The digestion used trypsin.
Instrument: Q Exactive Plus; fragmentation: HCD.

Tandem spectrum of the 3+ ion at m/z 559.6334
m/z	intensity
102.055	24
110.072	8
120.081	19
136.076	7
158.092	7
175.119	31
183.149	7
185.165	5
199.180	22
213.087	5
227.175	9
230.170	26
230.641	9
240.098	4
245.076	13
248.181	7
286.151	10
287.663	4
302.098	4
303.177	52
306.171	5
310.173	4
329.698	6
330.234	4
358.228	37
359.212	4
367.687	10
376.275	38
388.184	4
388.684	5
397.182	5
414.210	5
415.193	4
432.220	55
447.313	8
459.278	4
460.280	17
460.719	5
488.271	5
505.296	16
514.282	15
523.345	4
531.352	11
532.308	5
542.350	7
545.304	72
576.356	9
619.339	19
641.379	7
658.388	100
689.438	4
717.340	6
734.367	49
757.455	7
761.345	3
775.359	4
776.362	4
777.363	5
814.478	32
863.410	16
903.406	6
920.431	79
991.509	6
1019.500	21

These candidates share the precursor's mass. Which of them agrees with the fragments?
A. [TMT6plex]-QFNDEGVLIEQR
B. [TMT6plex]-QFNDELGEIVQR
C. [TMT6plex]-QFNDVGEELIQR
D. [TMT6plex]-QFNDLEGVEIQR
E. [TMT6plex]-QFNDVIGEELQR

Option A. Series b and y, matched ions: 15 for A, 8 for B, 9 for C, 7 for D and 7 for E.

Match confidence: 99%
Interpreted peaks: [(102.055, "Imm-E"), (120.081, "Imm-F"), (158.092, "y1-NH3"), (175.119, "y1"), (199.180, "int. LI-CO"), (227.175, "int. LI"), (230.170, "tag ion"), (245.076, "int. DE"), (286.151, "y2-NH3"), (302.098, "int. DEG"), (303.177, "y2"), (329.698, "y5++"), (330.234, "a1"), (358.228, "b1"), (414.210, "y3-H2O"), (415.193, "y3-NH3"), (432.220, "y3"), (488.271, "b2-NH3"), (505.296, "b2"), (545.304, "y4"), (619.339, "b3"), (658.388, "y5"), (717.340, "b4-NH3"), (734.367, "b4"), (757.455, "y6"), (814.478, "y7"), (863.410, "b5"), (903.406, "b6-NH3"), (920.431, "b6"), (991.509, "a7"), (1019.500, "b7")]